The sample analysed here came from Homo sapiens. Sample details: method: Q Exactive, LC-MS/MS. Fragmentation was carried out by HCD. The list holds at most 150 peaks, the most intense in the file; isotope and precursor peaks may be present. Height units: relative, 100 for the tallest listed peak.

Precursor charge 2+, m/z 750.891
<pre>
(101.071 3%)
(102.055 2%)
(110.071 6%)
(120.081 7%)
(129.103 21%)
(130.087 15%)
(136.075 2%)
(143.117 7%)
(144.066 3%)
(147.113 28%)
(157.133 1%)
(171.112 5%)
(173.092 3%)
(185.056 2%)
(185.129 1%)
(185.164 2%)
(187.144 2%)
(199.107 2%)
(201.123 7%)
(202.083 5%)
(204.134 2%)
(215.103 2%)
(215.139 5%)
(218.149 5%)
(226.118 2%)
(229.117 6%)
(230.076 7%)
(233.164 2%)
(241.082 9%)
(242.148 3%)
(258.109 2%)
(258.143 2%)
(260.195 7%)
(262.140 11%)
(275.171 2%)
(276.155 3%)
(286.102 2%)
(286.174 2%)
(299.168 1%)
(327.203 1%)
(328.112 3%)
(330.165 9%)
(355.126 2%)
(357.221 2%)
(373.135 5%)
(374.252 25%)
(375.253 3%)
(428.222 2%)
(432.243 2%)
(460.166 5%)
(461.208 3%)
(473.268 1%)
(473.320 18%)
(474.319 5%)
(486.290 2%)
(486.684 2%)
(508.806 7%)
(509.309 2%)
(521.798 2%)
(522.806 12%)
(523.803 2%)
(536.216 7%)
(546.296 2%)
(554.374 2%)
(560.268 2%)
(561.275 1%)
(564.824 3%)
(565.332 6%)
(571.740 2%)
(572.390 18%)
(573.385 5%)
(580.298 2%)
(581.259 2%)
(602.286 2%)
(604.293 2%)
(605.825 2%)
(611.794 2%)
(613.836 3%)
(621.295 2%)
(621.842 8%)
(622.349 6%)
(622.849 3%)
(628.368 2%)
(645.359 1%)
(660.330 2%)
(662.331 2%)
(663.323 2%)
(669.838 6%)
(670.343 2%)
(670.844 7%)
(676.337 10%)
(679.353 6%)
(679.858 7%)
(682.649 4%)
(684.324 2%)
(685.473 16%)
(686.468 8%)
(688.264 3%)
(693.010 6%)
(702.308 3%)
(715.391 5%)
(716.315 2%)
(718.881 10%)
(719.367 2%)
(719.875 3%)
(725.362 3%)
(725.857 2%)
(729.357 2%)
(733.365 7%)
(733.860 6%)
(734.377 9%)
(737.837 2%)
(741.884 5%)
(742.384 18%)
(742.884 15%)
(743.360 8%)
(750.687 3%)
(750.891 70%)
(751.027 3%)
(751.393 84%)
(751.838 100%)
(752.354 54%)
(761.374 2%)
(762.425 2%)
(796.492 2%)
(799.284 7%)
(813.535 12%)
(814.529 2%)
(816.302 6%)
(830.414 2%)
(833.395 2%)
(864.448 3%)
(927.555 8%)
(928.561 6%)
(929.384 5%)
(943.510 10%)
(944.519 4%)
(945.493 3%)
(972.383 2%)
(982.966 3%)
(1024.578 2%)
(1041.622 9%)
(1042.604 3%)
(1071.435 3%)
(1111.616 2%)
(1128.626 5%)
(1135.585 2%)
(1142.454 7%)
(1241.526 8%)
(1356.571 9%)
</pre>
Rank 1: [Acetyl]-TDNSNNQLVVRAK
How sure: 99%
Could also be: none close
Calculated mass: 1499.7692 Da | Protein: Rho guanine nucleotide exchange factor 7 (ARHGEF7, Q14155) | Taxon: Homo sapiens | Precursor neutral mass: 1499.767 Da | Order taken from the database: none
Peak annotations: 101.071 is immonium Q; 129.103 is y1-H2O; 130.087 is y1-NH3; 144.066 is b1; 147.113 is y1; 201.123 is y2-NH3; 202.083 is internal NS; 218.149 is y2; 230.076 is internal DN; 241.082 is b2-H2O; 242.148 is internal QL; 355.126 is b3-H2O; 357.221 is y3-NH3; 373.135 is b3; 374.252 is y3; 375.253 is y3 iso1; 460.166 is b4; 473.320 is y4; 474.319 is y4 iso1; 564.824 is y10++; 572.390 is y5; 621.842 is y11++; 622.349 is y11++ iso1; 622.849 is y11++ iso2; 670.844 is y12-NH3++; 679.353 is y12++; 679.858 is y12++ iso1; 685.473 is y6; 688.264 is b6; 741.884 is precursor-H2O++; 742.384 is precursor-NH3++; 742.884 is precursor-NH3++ iso1; 750.891 is precursor++; 751.393 is precursor++ iso1; 796.492 is y7-NH3; 799.284 is b7-NH3; 813.535 is y7; 816.302 is b7; 927.555 is y8; 928.561 is y8 iso1; 929.384 is b8; 1024.578 is y9-NH3; 1041.622 is y9; 1111.616 is y10-NH3; 1128.626 is y10